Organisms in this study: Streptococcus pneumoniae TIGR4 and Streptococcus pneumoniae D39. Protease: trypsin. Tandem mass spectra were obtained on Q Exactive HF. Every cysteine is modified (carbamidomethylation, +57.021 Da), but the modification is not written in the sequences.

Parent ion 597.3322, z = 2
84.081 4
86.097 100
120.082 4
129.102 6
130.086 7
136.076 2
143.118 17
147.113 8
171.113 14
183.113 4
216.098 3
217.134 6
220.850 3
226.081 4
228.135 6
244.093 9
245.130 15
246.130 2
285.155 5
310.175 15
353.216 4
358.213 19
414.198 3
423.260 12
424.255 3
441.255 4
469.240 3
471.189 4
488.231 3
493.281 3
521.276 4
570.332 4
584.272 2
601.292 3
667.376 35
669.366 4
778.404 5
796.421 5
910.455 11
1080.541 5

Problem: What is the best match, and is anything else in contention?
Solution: {"LGINEPFLYK": "99%"}

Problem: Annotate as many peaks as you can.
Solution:
- 147.113: y(1)
- 310.175: y(2)
- 423.260: y(3)
- 570.332: y(4)
- 667.376: y(5)
- 796.421: y(6)
- 910.455: y(7)
- 171.113: b(2)
- 129.102: y(1)-H2O
- 130.086: y(1)-NH3
- 778.404: y(6)-H2O
- 143.118: a(2)
- 216.098: internal-NE-CO
- 217.134: internal-PF-CO
- 226.081: internal-NE-H2O
- 228.135: internal-IN
- 244.093: internal-NE
- 245.130: internal-PF
- 285.155: internal-GIN
- 358.213: internal-PFL
- 414.198: internal-GINE
- 521.276: internal-PFLY
- 84.081: Imm-K-NH3
- 86.097: Imm-L/I
- 120.082: Imm-F
- 136.076: Imm-Y

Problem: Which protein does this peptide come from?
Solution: Alanine--tRNA ligase (alaS, Q04JW5, Streptococcus pneumoniae), residues 320 to 329.

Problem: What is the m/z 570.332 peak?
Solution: The ion observed at m/z 570.332 is y(4). It represents the last 4 residues (FLYK), charge 1+.

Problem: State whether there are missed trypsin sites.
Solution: The peptide contains none.